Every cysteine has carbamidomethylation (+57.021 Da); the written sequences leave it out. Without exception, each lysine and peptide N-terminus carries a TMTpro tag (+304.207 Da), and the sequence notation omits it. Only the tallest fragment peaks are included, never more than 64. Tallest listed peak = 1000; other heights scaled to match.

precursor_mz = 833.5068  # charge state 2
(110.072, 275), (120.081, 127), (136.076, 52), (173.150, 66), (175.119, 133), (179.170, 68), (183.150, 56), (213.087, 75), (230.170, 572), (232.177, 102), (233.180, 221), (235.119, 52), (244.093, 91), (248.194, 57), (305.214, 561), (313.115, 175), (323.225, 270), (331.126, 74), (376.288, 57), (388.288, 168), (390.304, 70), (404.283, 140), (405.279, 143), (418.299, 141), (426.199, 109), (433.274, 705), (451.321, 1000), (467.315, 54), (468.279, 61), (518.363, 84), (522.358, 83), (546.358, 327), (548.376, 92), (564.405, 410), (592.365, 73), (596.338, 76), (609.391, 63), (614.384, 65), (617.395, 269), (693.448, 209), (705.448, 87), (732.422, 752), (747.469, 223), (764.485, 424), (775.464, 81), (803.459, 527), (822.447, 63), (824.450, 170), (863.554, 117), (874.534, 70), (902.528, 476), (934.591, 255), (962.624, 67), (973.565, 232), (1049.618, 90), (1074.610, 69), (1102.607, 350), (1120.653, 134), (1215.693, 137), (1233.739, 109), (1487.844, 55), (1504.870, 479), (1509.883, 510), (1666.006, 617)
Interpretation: QLADAVAELK
Chance of being right: 99%
Calculated mass: 1664.9958 Da
Intensity explained: 60%
Backbone bonds with an ion: 9 of 9
Source protein: Tax1-binding protein 1 (TAX1BP1, Q86VP1)
Position in protein: 404-413
Species: Homo sapiens
Matched peaks:
y1	451.321
y2	564.405
y3	693.448
y4	764.485
y5	863.554
y6	934.591
y7	1049.618
y8	1120.653
y9	1233.739
b1	433.274
b2	546.358
b3	617.395
b4	732.422
b5	803.459
b6	902.528
b7	973.565
b8	1102.607
b9	1215.693
a1	405.279
a2	518.363
a5	775.464
a6	874.534
a8	1074.610
precursor	1666.006
whole tag	305.214

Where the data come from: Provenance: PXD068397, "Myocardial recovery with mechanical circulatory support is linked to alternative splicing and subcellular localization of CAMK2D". Origin (species): Homo sapiens. Protein cleavage by trypsin. Data were collected on Q Exactive HF-X. Where isotope peaks gave a fragment's charge, it was converted to its singly charged m/z.